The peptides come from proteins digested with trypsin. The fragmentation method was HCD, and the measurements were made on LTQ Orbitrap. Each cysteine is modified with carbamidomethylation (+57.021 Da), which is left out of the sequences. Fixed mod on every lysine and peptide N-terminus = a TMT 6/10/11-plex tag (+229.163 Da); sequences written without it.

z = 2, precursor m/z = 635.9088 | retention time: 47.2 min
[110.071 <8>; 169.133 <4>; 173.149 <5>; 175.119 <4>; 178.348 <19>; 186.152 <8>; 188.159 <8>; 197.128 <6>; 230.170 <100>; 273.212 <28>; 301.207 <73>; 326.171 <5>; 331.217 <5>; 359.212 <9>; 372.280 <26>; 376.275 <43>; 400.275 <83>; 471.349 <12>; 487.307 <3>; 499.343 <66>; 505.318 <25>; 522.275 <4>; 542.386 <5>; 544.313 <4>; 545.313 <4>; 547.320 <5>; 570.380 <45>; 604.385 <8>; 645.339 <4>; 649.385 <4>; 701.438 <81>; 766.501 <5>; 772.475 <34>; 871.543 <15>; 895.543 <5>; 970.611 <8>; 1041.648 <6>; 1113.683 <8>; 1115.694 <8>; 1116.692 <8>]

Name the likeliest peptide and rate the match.
AVVAPVEK
How sure: 0.99

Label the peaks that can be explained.
169.133	int PV-28
197.128	int PV
230.170	intact tag
273.212	a(1)
301.207	b(1)
326.171	int PVE
372.280	a(2)
376.275	y(1)
400.275	b(2)
471.349	a(3)
487.307	y(2)-18
499.343	b(3)
505.318	y(2)
542.386	a(4)
570.380	b(4)
604.385	y(3)
701.438	y(4)
766.501	b(6)
772.475	y(5)
871.543	y(6)
895.543	b(7)
970.611	y(7)

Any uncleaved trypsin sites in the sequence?
Zero missed sites.

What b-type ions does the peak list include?
b1, b2, b3, b4, b6 and b7.